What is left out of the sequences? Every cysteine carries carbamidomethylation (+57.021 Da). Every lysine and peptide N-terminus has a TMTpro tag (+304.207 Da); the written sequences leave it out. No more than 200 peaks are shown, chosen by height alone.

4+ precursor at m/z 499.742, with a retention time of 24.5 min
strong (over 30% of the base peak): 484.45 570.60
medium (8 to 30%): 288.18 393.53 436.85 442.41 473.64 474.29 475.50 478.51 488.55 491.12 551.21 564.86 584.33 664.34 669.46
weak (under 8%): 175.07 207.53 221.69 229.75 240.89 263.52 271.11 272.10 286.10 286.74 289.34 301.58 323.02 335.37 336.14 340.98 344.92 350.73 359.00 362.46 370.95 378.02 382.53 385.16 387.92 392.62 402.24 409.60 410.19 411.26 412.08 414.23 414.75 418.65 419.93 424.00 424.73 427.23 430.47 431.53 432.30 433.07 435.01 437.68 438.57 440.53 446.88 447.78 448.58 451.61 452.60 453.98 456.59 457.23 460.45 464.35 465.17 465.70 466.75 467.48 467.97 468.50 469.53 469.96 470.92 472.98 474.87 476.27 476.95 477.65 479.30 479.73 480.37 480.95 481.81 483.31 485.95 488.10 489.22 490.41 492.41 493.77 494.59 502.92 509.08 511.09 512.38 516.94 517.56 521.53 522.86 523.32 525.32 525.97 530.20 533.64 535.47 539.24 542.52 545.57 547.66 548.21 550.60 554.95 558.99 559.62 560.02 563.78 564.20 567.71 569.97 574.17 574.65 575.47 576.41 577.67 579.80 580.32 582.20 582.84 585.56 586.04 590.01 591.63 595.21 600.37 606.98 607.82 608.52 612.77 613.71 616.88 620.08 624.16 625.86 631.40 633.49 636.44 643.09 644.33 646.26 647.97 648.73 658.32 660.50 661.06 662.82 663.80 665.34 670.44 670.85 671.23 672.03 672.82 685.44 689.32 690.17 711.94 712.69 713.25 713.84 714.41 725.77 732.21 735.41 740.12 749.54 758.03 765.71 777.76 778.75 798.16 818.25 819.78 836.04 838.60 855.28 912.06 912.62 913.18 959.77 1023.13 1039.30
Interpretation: HEVNQHEEDGNDLR
Match confidence: confident
Modified residues: only the fixed ones | Monoisotopic mass: 1994.9367 Da | Bond coverage: 5 of 13 | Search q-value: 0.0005 | Precursor neutral mass: 1994.939 Da | Residues whose order the peaks leave open: E2-H6, D9-D12, L13-R14
Peak identities:
  570.60 b12(3+)
  288.18 y2
  393.53 b7(3+)
  442.41 b1
  436.85 b8(3+)
  474.29 y8(2+)
  689.32 y6

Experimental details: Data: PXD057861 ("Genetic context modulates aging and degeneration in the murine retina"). Sample species: Mus musculus. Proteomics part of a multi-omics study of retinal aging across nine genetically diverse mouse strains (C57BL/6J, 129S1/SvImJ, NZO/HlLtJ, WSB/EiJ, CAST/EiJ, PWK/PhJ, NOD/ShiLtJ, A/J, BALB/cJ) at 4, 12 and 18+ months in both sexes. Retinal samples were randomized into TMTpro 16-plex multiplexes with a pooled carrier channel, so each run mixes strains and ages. Conditions of this sample: material: retina; mixed conditions: nine mouse strains at 4, 12 and 18 months, both sexes, plus pooled carrier channel. Digestion enzyme: trypsin. Note that the data were acquired on Orbitrap Eclipse with CID fragmentation. Fragment tolerance: 0.5 m/z.